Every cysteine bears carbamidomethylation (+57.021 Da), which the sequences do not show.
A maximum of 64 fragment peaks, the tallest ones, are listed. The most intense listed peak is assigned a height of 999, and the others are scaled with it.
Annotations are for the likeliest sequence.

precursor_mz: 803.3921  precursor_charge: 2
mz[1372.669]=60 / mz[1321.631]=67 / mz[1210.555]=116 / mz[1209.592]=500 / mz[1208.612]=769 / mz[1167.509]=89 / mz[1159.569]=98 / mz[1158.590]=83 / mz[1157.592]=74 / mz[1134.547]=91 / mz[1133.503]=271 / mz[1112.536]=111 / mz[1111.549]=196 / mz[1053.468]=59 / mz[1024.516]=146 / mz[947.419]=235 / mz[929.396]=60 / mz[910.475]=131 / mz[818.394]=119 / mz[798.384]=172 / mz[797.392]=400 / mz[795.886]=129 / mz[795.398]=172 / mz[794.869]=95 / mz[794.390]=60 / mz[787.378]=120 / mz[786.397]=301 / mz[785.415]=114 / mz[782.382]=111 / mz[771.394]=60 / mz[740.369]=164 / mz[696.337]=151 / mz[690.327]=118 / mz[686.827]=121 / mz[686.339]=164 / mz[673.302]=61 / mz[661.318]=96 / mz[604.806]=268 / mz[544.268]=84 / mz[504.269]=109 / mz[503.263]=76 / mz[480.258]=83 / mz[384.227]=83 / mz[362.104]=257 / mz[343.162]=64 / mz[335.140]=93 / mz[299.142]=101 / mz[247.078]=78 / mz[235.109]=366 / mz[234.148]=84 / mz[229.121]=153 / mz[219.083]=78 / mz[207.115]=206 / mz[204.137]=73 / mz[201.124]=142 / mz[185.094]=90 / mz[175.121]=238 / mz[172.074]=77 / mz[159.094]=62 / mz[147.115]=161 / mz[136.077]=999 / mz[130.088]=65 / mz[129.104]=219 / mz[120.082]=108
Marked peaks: Imm-F = 120.082, Imm-Y = 136.077, y1 = 175.121, int PS = 185.094, a2 = 207.115, b2 = 235.109, y4 = 480.258, y11(2+) = 604.806, y12(2+) = 686.339, y6 = 696.337, parent-H2O(2+) = 794.390, parent-NH3(2+) = 794.869, y7 = 797.392, y8 = 910.475, y9 = 1024.516, y10 = 1111.549, y11 = 1208.612, b11-NH3 = 1210.555
Suggested sequence: YAYPSNITSETGFR
P(correct): 99%
Precursor error: +14.0 ppm | Matched intensity: 45% | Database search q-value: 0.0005 | From protein: Transmembrane protein 192 (TMEM192, Q8IY95) | Location: 213-226 | Organism: Homo sapiens | Order taken from the database: Y1-A2, S9-E10, T11-F13

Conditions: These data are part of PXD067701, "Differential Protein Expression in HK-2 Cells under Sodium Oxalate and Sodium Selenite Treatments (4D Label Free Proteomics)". The sample was obtained from Homo sapiens. Recorded for this sample: strain: HK-2; material: cells. Digest: trypsin. Mass spectrometer: Q Exactive. Fragmentation method: HCD.